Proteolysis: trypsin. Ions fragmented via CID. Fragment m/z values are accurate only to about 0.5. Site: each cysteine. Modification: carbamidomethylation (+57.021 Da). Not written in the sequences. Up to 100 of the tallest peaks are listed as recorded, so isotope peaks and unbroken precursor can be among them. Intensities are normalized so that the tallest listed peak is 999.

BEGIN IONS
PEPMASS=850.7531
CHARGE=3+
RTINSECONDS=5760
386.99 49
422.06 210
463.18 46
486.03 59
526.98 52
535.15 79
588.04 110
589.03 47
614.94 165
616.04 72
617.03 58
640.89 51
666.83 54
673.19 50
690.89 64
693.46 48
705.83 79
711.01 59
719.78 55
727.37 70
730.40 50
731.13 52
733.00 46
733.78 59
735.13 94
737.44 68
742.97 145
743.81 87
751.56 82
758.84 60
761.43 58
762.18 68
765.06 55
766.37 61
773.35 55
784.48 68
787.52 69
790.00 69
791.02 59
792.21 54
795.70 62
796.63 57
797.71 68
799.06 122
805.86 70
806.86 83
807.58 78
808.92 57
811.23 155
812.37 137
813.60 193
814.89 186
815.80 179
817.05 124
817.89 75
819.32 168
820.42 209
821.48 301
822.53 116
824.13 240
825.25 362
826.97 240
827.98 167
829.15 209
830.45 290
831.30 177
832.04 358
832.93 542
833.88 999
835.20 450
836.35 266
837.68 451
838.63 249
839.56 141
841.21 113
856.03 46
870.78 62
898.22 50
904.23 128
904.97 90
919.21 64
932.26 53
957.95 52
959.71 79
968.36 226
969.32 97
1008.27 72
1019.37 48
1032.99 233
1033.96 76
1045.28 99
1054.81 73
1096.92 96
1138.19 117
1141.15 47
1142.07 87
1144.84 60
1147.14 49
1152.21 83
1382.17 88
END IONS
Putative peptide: (-17.03)-QM(+15.99)VQEGALTALASVADSSQELFQK
Est. probability: 0.90
Chemical formula: C109H176N28O40S; Precursor error: +2.2 ppm; Share of listed intensity explained: 7%; Bonds covered: 5 of 23; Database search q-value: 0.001; Order not shown by the fragments: Q1-V3, G6-A7, L8-L21, F22-K24
Ion assignments: 1032.99 = y20(2+); 968.36 = y19(2+); 422.06 = y3; 1096.92 = y21(2+); 904.97 = y17(2+)